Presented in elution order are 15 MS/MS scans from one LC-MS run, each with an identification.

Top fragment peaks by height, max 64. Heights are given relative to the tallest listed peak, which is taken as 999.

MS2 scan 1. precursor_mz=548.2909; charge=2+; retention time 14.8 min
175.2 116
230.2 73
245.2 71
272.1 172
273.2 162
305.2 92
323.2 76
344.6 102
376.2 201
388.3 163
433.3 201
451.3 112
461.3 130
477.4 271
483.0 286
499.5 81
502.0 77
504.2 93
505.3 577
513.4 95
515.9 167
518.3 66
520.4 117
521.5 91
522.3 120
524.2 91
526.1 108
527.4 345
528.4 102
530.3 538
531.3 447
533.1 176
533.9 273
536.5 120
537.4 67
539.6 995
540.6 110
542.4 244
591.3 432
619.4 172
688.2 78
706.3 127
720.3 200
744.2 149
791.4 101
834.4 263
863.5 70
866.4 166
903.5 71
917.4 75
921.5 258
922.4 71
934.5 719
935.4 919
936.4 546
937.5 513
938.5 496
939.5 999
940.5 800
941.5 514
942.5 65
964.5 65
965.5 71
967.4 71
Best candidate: [TMTpro]-AENSQSR
Match probability: 99%
Explained intensity: 26% | Order taken from the database: none
Labelled peaks: y1+ 175.2, y4-H2O++ 230.2, y2-NH3+ 245.2, b1+ 376.2, a2+ or y4+ 477.4, b2+ 505.3, parent-H2O++ 539.6, y5+ 591.3, b3+ 619.4, b4-H2O+ 688.2, b4+ 706.3, y6+ 720.3, b5+ 834.4, b6-H2O+ 903.5, b6+ 921.5, b6+ isotope 922.4

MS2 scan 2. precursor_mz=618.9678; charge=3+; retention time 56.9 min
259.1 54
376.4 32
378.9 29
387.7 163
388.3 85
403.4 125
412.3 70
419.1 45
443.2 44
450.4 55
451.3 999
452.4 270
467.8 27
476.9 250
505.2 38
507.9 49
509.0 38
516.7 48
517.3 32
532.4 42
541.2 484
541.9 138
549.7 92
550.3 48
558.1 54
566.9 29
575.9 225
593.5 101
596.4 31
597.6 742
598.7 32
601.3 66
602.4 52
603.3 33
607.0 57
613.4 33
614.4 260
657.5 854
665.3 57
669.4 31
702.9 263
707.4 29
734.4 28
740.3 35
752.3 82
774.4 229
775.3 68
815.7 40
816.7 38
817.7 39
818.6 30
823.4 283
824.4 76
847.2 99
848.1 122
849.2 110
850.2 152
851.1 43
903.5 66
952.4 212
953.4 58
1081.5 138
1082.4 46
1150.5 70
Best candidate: [TMTpro]-AEC[Carbamidomethyl]SAEEC[Carbamidomethyl]YK[TMTpro]
Match probability: 99%
Explained intensity: 53% | Order taken from the database: E2-C3
Labelled peaks: b1+ 376.4, y3++ 387.7, b5-H2O++ 403.4, b5++ 412.3, y1+ 451.3, y1+ isotope 452.4, b6++ 476.9, y5++ 516.7, b7++ 541.2, y2+ 614.4, b3+ 665.3, b9++ 702.9, b4-H2O+ 734.4, y9++ 740.3, b4+ 752.3, y3+ 774.4, y3+ isotope 775.3, b5+ 823.4, b5+ isotope 824.4, y4+ 903.5, b6+ 952.4, b6+ isotope 953.4, b7+ 1081.5, b7+ isotope 1082.4

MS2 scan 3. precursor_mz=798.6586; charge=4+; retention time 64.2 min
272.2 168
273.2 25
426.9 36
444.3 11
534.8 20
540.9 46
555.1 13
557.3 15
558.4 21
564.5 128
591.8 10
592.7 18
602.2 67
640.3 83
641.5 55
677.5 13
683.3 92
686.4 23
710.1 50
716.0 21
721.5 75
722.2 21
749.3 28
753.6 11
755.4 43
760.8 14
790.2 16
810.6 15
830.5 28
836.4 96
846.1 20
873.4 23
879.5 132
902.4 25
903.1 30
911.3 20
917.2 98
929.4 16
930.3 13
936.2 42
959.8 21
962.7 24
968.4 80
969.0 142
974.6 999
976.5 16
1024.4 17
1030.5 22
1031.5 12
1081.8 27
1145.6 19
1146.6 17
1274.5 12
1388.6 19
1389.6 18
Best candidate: [TMTpro]-K[TMTpro]DTQTVHSNALNEDTQDELGDPR
Match probability: 99%
Explained intensity: 68% | Order taken from the database: K1-D2, T3-H7, S8-A10, T15-D17, G20-D21, P22-R23
Labelled peaks: y2+ 272.2, b2++ 426.9, y10-H2O++ or b10+++ 564.5, b12+++ 640.3, b13+++ 683.3, y6+ 686.4, b7++ 710.1, b14+++ 721.5, b17+++ 836.4, b10++ 846.1, b18+++ 879.5, b11++ 902.4, b19+++ 917.2, b12++ 959.8, b21+++ 974.6, y9+ 1030.5, y9+ isotope 1031.5, y11+ 1274.5, y12+ 1388.6, y12+ isotope 1389.6

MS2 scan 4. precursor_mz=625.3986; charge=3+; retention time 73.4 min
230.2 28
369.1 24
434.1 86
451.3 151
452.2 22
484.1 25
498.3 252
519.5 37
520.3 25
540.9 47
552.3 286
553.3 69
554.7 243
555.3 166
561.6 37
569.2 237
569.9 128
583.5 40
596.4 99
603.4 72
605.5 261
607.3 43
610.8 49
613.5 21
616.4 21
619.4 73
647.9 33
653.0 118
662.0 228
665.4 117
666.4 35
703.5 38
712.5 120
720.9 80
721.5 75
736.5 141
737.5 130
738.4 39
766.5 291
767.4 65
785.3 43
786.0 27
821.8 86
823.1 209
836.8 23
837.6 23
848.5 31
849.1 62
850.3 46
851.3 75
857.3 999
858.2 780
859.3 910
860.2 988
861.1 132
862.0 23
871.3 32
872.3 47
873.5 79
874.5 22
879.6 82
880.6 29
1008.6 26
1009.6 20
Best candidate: [TMTpro]-EK[TMTpro]EITITK[TMTpro]
Match probability: 99%
Explained intensity: 29% | Order taken from the database: none
Labelled peaks: b1+ or b2++ 434.1, y1+ 451.3, y1+ isotope 452.2, b3++ 498.3, y2+ 552.3, y2+ isotope 553.3, b4++ 554.7, b5-H2O++ 596.4, b5++ 605.5, b6-H2O++ 653.0, b6++ 662.0, y3+ 665.4, y3+ isotope 666.4, y7++ 720.9, y4+ 766.5, y4+ isotope 767.4, y5+ 879.6, y5+ isotope 880.6, y6+ 1008.6, y6+ isotope 1009.6

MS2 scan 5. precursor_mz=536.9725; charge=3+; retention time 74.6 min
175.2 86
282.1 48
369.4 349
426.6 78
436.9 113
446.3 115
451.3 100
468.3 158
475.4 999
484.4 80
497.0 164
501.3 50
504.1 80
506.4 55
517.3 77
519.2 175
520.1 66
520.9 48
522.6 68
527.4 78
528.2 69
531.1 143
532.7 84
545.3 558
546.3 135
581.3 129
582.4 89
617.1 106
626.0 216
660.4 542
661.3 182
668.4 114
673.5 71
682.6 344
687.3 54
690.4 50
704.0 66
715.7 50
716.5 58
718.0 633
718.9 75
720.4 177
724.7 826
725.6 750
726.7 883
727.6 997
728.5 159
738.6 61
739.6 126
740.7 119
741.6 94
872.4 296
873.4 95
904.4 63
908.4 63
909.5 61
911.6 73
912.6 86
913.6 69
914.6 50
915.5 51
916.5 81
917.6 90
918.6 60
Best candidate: [TMTpro]-YLRPDDVSLAR
Match probability: 99%
Explained intensity: 44% | Order taken from the database: P4-D5
Labelled peaks: y1+ 175.2, b3++ 369.4, y8++ 436.9, y4+ 446.3, b1+ 468.3, b5++ 475.4, parent-H2O+++ 531.1, b6++ 532.7, y5+ 545.3, y5+ isotope 546.3, b2+ 581.3, b8++ 626.0, y6+ 660.4, y6+ isotope 661.3, b9++ 682.6, b10++ 718.0, b3-NH3+ 720.4, y8+ 872.4, y8+ isotope 873.4

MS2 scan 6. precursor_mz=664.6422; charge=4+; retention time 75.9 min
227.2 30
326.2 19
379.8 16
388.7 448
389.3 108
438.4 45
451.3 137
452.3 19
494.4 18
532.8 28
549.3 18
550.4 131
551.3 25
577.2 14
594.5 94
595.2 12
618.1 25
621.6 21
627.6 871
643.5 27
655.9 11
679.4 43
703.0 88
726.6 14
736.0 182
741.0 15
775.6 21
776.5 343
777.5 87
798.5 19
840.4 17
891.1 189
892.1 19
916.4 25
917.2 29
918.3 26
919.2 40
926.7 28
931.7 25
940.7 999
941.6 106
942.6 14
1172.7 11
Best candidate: [TMTpro]-RPLRPQVITDDGQVPEVK[TMTpro]
Match probability: 90%
Explained intensity: 85% | Order taken from the database: R1-D11, G12-Q13
Labelled peaks: y4++ 388.7, y5++ 438.4, y1+ 451.3, y1+ isotope 452.3, b11+++ 532.8, y2+ 550.4, y2+ isotope 551.3, b13+++ 594.5, b14+++ 627.6, a3+ 643.5, y3+ 679.4, b16+++ 703.0, b17+++ 736.0, y4+ 776.5, y4+ isotope 777.5, b13++ 891.1, b14-H2O++ 931.7, b14++ 940.7

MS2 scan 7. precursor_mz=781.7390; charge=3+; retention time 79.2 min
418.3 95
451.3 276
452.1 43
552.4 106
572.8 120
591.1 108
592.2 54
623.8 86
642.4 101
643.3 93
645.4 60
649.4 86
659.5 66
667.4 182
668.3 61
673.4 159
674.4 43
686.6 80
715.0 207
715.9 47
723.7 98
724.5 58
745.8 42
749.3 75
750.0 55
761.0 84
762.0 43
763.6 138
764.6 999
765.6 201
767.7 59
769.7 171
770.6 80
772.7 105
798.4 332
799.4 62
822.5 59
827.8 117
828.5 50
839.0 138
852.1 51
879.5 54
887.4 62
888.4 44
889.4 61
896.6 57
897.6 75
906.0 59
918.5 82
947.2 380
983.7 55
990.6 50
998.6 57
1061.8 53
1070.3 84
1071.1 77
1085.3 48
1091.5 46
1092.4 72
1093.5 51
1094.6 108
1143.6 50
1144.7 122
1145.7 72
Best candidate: [TMTpro]-QASPGEQEDVTVMDTK[TMTpro]
Match probability: 99%
Explained intensity: 51% | Order taken from the database: Q1-P4, G5-D9
Labelled peaks: y1+ 451.3, y2+ 552.4, b9++ 623.8, y3-H2O+ 649.4, y3+ 667.4, y3+ isotope 668.3, b10++ 673.4, b11-H2O++ 715.0, b11++ 723.7, b12-H2O++ 764.6, y4+ 798.4, y4+ isotope 799.4, y12++ 828.5, b13++ 839.0, y5-H2O+ 879.5, b14-H2O++ 887.4, b14++ 896.6, y5+ 897.6, b15++ 947.2, y6+ 998.6

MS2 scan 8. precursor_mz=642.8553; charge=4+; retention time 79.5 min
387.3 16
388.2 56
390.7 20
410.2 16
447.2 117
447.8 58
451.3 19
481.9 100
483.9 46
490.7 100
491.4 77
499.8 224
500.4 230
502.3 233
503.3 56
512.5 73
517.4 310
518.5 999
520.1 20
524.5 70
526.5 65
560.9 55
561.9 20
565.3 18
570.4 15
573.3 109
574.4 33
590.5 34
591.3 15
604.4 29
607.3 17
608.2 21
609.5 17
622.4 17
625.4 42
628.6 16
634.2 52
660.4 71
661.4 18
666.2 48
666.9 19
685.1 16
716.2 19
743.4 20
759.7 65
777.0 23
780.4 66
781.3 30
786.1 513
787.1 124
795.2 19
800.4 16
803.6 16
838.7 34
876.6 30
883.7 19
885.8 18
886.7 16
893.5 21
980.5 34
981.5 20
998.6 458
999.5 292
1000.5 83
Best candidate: [TMTpro]-MESQLSASK[TMTpro]PTGGLPETAR
Match probability: 99%
Explained intensity: 33% | Order taken from the database: M1-Q4, S8-K9, P10-G12, G13-L14, P15-R19
Labelled peaks: b5++ 447.2, y10-H2O++ or b6++ 490.7, y10++ 499.8, y5+ 573.3, y5+ isotope 574.4, y7+ 743.4, y12++ 759.7, b4+ 780.4, b4+ isotope 781.3, b9++ 786.1, y14++ 838.7, b5+ 893.5, b6+ 980.5, b6+ isotope 981.5, y10+ or b14++ 998.6

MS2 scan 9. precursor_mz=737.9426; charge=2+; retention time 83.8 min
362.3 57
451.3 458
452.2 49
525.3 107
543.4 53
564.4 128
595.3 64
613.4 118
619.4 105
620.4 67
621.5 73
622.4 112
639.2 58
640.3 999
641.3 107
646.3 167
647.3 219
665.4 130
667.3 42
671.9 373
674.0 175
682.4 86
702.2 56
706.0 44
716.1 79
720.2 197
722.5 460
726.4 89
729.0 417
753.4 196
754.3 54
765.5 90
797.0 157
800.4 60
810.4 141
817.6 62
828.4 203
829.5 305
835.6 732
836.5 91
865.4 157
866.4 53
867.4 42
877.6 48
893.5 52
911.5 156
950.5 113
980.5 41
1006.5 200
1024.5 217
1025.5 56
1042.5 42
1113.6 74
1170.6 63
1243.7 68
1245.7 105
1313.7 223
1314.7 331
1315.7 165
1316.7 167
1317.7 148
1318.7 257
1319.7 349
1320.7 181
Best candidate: [TMTpro]-GYDIGTIK[TMTpro]
Match probability: 99%
Explained intensity: 49% | Order taken from the database: none
Labelled peaks: b1+ 362.3, y1+ 451.3, y1+ isotope 452.2, b2+ 525.3, y2+ 564.4, b3-H2O+ 622.4, b3+ 640.3, b3+ isotope 641.3, y3+ 665.4, y4+ 722.5, parent-H2O++ 729.0, b4+ 753.4, b4+ isotope 754.3, b5+ 810.4, y5-H2O+ 817.6, y5+ 835.6, y5+ isotope 836.5, b6-H2O+ 893.5, b6+ 911.5, y6+ 950.5, b7-H2O+ 1006.5, b7+ 1024.5, b7+ isotope 1025.5, y7+ 1113.6

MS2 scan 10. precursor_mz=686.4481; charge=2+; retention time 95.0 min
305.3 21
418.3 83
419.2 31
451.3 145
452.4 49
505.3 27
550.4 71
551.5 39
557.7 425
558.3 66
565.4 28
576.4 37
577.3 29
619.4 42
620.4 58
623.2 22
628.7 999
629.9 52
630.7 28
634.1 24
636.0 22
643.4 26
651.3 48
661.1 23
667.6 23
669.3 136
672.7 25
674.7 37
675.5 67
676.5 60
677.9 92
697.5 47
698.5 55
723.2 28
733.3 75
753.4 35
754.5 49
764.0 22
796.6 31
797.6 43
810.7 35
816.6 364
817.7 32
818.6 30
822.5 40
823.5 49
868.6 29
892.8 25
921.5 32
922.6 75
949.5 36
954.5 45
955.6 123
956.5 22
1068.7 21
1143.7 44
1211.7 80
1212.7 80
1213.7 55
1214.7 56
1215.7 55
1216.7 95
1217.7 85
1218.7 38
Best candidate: [TMTpro]-LSAVFVK[TMTpro]
Match probability: 90%
Explained intensity: 16% | Order taken from the database: none
Labelled peaks: b1+ 418.3, b1+ isotope 419.2, y1+ 451.3, y1+ isotope 452.4, b2+ 505.3, y2+ 550.4, b3-H2O+ 558.3, b3+ 576.4, b4+ 675.5, y3+ 697.5, y4+ 796.6, b5+ 822.5, b6+ 921.5, y6+ 954.5

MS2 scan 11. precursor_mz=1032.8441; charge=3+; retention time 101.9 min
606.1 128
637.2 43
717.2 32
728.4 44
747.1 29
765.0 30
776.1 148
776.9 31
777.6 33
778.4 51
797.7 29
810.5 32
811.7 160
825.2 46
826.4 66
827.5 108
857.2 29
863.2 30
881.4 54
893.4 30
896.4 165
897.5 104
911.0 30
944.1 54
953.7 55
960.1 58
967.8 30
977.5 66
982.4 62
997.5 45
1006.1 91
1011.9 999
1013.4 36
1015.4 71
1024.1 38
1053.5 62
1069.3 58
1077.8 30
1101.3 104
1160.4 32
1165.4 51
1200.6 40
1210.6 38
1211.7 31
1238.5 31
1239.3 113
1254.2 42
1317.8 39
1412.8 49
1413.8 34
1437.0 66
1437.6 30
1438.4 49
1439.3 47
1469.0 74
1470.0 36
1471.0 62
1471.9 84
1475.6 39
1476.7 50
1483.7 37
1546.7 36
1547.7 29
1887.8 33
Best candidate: [TMTpro]-GTWEK[TMTpro]PGGEAPM[Oxidation]GYDFWYQPR
Match probability: 90%
Explained intensity: 47% | Order taken from the database: G1-T2, W3-E4, P6-E9, P11-Y14, F16-R21
Labelled peaks: b5++ 606.1, b9++ 776.1, b4+ 778.4, b10++ 811.7, y6+ 896.4, y6+ isotope 897.5, y16++ 944.1, y7+ 1011.9, b15++ 1101.3, b5+ 1210.6, b5+ isotope 1211.7, y19++ 1317.8, y11+ 1475.6, y12+ 1546.7, y12+ isotope 1547.7

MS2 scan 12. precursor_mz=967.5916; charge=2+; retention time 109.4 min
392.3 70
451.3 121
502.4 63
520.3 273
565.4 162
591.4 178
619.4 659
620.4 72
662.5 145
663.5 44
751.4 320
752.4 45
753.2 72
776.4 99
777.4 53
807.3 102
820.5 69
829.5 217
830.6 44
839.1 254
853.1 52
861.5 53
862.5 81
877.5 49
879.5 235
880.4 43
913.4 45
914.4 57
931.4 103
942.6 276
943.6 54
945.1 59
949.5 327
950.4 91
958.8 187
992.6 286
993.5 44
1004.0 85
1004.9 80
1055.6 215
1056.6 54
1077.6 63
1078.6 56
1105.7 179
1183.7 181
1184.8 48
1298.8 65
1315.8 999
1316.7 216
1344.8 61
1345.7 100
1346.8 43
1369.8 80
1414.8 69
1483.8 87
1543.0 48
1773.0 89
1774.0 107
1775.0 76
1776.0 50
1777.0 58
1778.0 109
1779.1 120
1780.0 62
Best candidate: [TMTpro]-SQVPIILQWNK[TMTpro]
Match probability: 99%
Explained intensity: 67% | Order taken from the database: P4-I5
Labelled peaks: b1+ 392.3, y1+ 451.3, b2-H2O+ 502.4, b2+ 520.3, y2+ 565.4, a3+ 591.4, b3+ 619.4, b3+ isotope 620.4, y3+ 751.4, y3+ isotope 752.4, b5+ 829.5, b5+ isotope 830.6, y4-H2O+ 861.5, y4-NH3+ 862.5, y4+ 879.5, y4+ isotope 880.4, b6+ 942.6, b6+ isotope 943.6, parent-H2O++ 958.8, y5+ 992.6, y5+ isotope 993.5, b7+ 1055.6, b7+ isotope 1056.6, y6+ 1105.7, b8+ 1183.7, b8+ isotope 1184.8, y8-NH3+ 1298.8, y8+ 1315.8, y8+ isotope 1316.7, b9+ 1369.8, y9+ 1414.8, b10+ 1483.8, y10+ 1543.0

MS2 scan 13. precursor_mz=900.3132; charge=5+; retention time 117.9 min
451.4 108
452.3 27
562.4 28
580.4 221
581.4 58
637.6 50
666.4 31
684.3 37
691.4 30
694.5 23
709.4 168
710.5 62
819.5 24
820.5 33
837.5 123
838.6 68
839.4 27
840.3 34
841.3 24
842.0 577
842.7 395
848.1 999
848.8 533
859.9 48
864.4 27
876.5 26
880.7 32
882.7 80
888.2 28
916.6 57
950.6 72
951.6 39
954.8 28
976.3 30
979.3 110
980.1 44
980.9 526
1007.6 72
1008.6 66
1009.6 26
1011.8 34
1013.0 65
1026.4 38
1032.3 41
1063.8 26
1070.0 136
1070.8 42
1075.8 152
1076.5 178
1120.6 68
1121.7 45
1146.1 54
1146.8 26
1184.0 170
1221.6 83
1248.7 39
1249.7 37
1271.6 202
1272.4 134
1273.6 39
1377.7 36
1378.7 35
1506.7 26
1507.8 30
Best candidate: [TMTpro]-K[TMTpro]GVPIIFADELDDSK[TMTpro]PPPSSSMPLILQEEK[TMTpro]
Match probability: 90%
Explained intensity: 39% | Order taken from the database: K1-K15, P16-L24
Labelled peaks: y1+ 451.4, y1+ isotope 452.3, y2-H2O+ 562.4, y2+ 580.4, y2+ isotope 581.4, y3-H2O+ 691.4, y3+ 709.4, y3+ isotope 710.5, y4-H2O+ 819.5, y4+ 837.5, y4+ isotope 838.6, b15+++ 848.1, y5+ 950.6, y5+ isotope 951.6, y15++ 979.3, y6+ 1063.8, b22-H2O+++ or b22-NH3+++ 1070.0, a5+ or b22+++ 1075.8, b15++ 1271.6

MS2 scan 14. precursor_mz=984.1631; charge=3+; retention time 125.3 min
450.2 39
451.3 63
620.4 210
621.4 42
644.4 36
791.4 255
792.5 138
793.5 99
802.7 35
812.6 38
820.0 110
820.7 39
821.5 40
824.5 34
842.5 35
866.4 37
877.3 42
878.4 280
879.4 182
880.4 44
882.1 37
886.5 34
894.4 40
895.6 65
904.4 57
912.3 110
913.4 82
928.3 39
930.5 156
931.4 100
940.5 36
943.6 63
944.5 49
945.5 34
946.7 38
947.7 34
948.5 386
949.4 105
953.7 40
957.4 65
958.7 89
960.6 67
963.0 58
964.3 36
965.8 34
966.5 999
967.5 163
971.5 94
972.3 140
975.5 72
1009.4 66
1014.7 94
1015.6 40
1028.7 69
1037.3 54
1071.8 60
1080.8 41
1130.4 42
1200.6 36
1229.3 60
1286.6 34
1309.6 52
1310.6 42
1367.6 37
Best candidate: [TMTpro]-DTVPLLAGGASGQLGNWMSPDEFQR
Match probability: 90%
Explained intensity: 31% | Order taken from the database: D1-V3, P4-L6, A10-G15, N16-W17, P20-E22, F23-R25
Labelled peaks: y3+ 450.2, b3+ 620.4, b3+ isotope 621.4, y6+ 791.4, y6+ isotope 792.5, b15++ 821.5, y7+ 878.4, y7+ isotope 879.4, y16++ 912.3, y17++ 940.5, b6+ 943.6, b17++ 971.5, y8+ 1009.4, b7+ 1014.7, b7+ isotope 1015.6, y10+ 1309.6, y10+ isotope 1310.6

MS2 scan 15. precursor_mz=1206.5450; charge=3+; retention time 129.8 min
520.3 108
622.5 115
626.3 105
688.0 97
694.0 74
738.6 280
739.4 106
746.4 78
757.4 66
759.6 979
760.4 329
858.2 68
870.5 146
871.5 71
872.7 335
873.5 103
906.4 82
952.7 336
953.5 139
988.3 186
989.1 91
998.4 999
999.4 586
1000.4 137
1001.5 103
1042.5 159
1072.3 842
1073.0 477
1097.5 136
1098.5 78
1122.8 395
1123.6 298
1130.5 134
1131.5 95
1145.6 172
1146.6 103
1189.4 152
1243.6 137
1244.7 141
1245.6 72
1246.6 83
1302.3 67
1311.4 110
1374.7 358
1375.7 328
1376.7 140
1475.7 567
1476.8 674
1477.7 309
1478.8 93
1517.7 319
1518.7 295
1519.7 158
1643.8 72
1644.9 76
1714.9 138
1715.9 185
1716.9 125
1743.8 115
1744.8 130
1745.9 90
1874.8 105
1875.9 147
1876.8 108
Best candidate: [TMTpro]-C[Carbamidomethyl]EYLMELMTPAAC[Carbamidomethyl]PEPPPEVPTDGDHDEL
Match probability: 90%
Explained intensity: 61% | Order taken from the database: C1-Y3, M5-E6, P10-A11, P14-E15, P16-E19, P21-L29
Labelled peaks: b7++ 622.5, b8++ 688.0, b9++ 738.6, b3+ 757.4, y14++ 759.6, b12++ 858.2, b4+ 870.5, b4+ isotope 871.5, y16++ 872.7, y17++ 952.7, y18++ 988.3, y9+ 998.4, y9+ isotope 999.4, y20++ 1072.3, y10+ 1097.5, y10+ isotope 1098.5, y21++ 1122.8, b6+ 1130.5, b6+ isotope 1131.5, b7+ 1243.6, y23++ 1244.7, b8+ or y25++ 1374.7, b9+ 1475.7, y14+ 1517.7, y14+ isotope 1518.7, b11+ 1643.8, b11+ isotope 1644.9, b12+ 1714.9, y16+ or b28++ 1743.8, b13+ 1874.8, b13+ isotope 1875.9

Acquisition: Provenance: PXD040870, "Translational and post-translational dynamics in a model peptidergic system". Origin (species): Rattus norvegicus. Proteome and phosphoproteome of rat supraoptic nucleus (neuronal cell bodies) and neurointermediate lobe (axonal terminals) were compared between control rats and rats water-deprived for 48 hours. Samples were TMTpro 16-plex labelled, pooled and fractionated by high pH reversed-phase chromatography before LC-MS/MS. Tissue lysed, trypsin digested, TMTpro 16-plex labelled and pooled; high pH reversed-phase fractionation (20 fractions) or TiO2/FeNTA phosphopeptide enrichment; nano-LC Orbitrap Fusion Lumos, SPS-MS3. Recorded for this sample: strain: Sprague Dawley; material: supraoptic nucleus (neuronal cell bodies); group: treatments mixed within TMT plex: control and 48 h water deprivation; fraction: 12. The sample was digested using trypsin. Precursors were fragmented using CID; instrument: Orbitrap Fusion Lumos. Fragment masses are of low resolution, good to about 0.5 m/z.